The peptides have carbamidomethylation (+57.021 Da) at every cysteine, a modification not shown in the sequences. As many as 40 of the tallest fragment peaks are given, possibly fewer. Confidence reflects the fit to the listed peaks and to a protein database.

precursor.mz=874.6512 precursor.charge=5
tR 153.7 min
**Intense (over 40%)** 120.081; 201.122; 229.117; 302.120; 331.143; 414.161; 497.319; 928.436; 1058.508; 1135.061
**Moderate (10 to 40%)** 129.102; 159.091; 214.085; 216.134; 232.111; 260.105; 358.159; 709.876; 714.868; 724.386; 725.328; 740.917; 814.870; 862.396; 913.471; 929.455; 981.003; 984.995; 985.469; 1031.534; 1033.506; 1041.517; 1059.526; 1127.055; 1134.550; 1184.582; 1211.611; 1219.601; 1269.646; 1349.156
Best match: LDEFGEQLSKVISLICVAVWLINIGHFNDPVHGGSW[Oxidation]FR (outside chance)
Precursor neutral mass: 4368.220 Da
Labelled peaks:
* 120.08 = imm F
* 159.09 = imm W
* 201.12 = a2
* 216.13 = SK internal
* 229.12 = b2
* 232.11 = CV-CO internal
* 260.11 = CV internal
* 331.14 = CVA internal
* 358.16 = b3
* 714.87 = b13-H2O(2+)
* 725.33 = y6
* 814.87 = y14(2+)
* 862.40 = y7
* 928.44 = y16(2+)
* 1041.52 = y18(2+)
* 1058.51 = y9
* 1134.55 = y19(2+)
* 1135.06 = y19(2+) 13C
* 1219.60 = y21(2+)
* 1349.16 = y23(2+)

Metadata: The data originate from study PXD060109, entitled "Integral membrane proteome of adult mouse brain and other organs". Organism(s): Mus musculus. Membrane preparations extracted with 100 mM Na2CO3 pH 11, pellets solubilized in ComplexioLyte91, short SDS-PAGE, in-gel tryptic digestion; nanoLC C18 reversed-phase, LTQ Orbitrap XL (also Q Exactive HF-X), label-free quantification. Recorded for this sample: genotype: wild type; material: skeletal muscle; extract: integral membrane fraction (carbonate-extracted); time: adult. The protein sample was treated with trypsin for digestion.